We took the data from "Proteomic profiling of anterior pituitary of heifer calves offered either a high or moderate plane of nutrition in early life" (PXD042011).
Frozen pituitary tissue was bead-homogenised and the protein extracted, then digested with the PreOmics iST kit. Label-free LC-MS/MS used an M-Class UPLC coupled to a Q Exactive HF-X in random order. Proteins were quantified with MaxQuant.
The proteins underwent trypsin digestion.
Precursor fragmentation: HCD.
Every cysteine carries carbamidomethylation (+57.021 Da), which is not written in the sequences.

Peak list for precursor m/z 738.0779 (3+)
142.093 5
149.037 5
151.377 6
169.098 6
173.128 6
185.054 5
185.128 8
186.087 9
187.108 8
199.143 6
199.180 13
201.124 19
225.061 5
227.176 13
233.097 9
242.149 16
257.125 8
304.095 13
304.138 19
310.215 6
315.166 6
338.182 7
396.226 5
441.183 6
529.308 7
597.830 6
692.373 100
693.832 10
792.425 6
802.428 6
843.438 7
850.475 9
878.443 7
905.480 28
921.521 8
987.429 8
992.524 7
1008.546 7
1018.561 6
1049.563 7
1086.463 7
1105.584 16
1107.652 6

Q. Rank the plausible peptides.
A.
1. GQAAGRPLVASVSLNVPASVRY (confidence 0.99)

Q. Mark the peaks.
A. y2 at 338.182; y6 at 692.373; y7++ at 396.226; y8 at 905.480; y9 at 1018.561; y10 at 1105.584; b2 at 186.087; b3 at 257.125; b9 at 850.475; b10 at 921.521; b11 at 1008.546; b13++ at 597.830; int PA at 169.098; int SL-CO at 173.128; int SV at 187.108; int SL at 201.124; int SLN at 315.166

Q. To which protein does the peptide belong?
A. Cytochrome b-c1 complex subunit Rieske, mitochondrial (UQCRFS1, P13272), residues 57 to 78.

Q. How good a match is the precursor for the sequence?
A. Calc. m/z 738.0781, error -0.2 ppm.

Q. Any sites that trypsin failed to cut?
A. 1 in total, after R21.

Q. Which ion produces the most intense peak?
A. The peak at m/z 692.373 belongs to y6, i.e. the last 6 residues (PASVRY), charge 1+.